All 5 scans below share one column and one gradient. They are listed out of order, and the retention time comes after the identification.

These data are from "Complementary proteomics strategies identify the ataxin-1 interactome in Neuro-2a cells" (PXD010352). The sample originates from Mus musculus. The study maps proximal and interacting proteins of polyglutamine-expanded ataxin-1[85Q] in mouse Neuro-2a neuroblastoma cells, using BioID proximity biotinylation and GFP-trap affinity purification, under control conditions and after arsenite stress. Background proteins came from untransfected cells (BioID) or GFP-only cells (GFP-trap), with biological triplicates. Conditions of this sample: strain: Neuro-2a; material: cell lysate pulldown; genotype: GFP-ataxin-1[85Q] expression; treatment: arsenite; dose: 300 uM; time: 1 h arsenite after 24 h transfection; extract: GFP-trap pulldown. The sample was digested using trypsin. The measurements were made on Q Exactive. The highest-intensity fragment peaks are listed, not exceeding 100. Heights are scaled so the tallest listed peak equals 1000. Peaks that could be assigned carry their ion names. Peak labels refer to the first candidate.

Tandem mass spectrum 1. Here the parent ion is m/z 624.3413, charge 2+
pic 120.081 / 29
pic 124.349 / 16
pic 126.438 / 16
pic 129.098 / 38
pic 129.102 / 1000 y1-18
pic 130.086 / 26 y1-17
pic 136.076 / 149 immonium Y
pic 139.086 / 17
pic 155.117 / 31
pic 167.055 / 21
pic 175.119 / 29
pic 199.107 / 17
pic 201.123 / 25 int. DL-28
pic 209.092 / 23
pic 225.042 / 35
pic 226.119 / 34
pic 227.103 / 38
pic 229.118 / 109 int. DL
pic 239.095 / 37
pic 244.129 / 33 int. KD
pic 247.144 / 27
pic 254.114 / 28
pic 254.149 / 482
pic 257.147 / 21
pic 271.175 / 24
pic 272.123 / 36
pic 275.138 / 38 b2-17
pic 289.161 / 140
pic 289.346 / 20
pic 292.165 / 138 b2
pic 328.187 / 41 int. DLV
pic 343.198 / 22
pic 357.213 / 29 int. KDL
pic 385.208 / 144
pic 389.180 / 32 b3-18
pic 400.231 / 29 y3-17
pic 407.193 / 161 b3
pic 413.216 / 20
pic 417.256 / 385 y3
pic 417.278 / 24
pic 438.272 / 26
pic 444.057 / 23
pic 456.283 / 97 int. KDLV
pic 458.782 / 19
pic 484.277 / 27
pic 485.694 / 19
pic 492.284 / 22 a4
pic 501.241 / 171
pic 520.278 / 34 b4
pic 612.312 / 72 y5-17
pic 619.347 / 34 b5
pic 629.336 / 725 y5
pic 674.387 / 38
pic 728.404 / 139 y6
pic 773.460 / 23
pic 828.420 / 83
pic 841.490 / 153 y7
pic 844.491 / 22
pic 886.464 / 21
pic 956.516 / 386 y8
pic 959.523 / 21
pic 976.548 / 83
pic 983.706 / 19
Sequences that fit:
1) YKDLVPDNRK | 99%
RT: 28.0 min

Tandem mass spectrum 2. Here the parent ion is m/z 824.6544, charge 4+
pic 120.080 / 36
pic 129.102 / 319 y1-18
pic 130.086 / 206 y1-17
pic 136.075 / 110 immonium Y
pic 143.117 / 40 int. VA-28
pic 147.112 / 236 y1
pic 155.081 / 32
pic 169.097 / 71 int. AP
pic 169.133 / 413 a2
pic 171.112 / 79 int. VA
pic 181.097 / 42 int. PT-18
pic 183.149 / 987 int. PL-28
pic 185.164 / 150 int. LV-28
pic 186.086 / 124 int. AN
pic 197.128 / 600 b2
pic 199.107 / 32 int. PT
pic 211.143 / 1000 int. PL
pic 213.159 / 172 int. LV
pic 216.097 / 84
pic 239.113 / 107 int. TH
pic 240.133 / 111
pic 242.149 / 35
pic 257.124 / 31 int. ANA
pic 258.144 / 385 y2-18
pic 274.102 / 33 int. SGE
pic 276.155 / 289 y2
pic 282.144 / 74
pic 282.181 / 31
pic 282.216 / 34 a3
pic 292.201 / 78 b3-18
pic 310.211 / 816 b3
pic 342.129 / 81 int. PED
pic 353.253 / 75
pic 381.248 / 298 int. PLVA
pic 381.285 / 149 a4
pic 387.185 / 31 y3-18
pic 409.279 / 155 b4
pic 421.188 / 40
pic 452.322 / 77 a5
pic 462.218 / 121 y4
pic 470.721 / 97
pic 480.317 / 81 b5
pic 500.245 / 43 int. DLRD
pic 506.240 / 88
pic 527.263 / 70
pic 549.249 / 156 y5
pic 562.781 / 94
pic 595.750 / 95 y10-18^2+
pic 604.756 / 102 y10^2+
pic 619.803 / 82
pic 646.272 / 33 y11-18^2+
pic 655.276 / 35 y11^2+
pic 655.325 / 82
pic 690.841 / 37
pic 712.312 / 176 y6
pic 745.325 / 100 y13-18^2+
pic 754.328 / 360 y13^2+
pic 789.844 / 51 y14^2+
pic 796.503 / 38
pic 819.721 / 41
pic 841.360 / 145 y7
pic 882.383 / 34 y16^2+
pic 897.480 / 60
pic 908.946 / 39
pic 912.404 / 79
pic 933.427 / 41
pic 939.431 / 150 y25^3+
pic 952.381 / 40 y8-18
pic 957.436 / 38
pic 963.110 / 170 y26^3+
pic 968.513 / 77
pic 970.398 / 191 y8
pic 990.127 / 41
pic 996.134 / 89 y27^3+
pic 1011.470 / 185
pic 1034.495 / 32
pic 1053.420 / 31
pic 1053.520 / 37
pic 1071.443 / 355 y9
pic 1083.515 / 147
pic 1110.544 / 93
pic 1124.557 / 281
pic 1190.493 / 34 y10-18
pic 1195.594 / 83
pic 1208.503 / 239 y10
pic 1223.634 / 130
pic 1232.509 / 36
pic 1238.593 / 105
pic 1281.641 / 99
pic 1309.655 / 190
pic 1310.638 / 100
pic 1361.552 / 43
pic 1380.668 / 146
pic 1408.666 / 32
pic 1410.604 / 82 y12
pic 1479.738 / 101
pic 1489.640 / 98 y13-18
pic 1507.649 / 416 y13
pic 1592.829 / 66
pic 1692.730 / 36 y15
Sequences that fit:
1) VPLVAPEDLRDDVIANAPTTHTEEYSGEEK | 99%
RT: 51.4 min

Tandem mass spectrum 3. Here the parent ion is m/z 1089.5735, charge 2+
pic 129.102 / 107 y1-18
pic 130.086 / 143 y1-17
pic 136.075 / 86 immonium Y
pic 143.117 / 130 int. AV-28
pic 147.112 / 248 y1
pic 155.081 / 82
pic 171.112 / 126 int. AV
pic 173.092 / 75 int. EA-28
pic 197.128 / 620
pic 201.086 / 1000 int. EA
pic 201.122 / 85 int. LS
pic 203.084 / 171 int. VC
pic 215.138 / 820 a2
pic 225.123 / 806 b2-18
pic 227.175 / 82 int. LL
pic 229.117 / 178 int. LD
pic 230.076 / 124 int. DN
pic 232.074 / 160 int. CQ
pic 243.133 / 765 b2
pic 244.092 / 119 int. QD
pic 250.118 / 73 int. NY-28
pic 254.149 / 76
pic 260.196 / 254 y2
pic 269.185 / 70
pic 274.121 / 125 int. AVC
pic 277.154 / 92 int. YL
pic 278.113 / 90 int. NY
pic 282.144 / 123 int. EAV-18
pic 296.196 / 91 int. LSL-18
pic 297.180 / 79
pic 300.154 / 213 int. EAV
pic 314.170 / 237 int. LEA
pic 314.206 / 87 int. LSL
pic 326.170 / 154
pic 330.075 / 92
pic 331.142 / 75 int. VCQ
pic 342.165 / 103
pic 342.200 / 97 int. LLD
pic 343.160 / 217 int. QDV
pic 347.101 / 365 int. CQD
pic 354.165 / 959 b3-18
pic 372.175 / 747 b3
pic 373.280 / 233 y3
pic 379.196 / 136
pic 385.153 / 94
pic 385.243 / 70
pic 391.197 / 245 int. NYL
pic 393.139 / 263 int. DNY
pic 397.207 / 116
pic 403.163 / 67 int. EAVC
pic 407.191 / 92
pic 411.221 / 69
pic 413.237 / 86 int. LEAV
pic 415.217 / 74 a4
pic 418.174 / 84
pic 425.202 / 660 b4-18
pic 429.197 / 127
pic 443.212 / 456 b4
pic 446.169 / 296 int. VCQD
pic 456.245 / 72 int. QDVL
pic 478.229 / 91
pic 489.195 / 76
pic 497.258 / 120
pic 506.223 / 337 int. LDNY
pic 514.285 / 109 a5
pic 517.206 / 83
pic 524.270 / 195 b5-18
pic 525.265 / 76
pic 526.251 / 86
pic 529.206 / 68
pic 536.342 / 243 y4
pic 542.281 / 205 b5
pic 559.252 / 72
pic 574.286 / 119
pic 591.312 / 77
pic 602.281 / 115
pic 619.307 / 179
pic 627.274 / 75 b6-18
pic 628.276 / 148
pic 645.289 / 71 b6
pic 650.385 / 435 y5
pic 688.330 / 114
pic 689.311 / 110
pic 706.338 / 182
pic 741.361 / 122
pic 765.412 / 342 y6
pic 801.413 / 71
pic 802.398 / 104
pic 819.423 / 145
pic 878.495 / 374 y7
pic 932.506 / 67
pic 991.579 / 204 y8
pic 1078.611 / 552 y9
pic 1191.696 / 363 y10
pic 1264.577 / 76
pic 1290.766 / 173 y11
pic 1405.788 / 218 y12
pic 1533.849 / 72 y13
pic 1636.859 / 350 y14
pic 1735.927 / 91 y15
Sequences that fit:
1) ELEAVCQDVLSLLDNYLIK | 99%
RT: 57.3 min

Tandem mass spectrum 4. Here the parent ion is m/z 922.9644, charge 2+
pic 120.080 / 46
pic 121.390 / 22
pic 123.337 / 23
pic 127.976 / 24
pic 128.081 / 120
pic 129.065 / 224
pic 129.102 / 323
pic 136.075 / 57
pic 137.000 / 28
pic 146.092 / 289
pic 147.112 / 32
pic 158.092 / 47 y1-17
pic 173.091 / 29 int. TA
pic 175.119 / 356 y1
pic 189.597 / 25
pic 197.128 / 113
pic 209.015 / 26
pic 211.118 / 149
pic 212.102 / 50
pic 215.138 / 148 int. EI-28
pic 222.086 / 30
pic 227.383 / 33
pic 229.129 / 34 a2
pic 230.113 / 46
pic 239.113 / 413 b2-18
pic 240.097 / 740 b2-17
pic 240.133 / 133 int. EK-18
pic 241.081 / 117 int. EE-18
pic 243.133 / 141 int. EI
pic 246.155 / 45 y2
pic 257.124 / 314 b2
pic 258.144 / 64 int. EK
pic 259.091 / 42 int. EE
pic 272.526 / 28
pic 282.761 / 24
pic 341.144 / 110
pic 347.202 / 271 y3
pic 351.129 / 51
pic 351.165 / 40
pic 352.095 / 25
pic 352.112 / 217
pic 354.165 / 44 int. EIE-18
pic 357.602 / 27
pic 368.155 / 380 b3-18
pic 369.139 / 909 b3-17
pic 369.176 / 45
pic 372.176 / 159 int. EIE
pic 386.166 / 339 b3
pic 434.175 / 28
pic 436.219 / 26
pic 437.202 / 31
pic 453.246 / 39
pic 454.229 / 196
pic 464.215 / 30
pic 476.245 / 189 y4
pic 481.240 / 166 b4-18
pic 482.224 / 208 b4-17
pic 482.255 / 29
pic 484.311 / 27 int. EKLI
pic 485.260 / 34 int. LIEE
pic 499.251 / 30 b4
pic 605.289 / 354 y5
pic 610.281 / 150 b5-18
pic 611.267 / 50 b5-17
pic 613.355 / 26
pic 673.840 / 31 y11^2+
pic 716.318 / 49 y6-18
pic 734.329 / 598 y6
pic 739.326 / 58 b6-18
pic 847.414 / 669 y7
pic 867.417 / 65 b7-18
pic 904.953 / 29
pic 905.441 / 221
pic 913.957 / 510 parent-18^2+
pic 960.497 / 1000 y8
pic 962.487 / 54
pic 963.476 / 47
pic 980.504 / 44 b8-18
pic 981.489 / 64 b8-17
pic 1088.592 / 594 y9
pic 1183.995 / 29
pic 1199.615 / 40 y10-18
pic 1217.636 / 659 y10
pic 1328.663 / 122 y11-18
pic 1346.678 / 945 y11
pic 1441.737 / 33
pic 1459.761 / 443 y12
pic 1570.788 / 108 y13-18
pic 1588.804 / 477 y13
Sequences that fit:
1) QQEIEEKLIEEETAR | 99%
RT: 44.1 min

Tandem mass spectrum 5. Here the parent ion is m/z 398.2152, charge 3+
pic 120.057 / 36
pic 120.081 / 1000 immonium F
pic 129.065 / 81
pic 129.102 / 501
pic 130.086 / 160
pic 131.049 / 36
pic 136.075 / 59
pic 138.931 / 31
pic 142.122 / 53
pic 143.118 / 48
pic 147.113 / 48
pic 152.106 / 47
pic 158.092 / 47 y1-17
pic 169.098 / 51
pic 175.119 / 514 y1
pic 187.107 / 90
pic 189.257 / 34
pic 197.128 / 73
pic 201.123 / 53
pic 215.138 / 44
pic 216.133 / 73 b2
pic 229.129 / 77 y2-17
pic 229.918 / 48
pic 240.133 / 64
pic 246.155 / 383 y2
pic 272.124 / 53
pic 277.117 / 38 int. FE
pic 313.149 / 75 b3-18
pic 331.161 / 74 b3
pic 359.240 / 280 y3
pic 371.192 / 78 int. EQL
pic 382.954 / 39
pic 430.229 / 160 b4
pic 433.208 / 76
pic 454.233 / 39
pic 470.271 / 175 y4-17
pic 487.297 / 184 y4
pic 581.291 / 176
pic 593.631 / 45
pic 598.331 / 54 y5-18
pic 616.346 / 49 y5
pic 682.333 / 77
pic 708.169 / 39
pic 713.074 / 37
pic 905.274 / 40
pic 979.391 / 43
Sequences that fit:
1) SKDVFEQLAR | 99%
RT: 40.4 min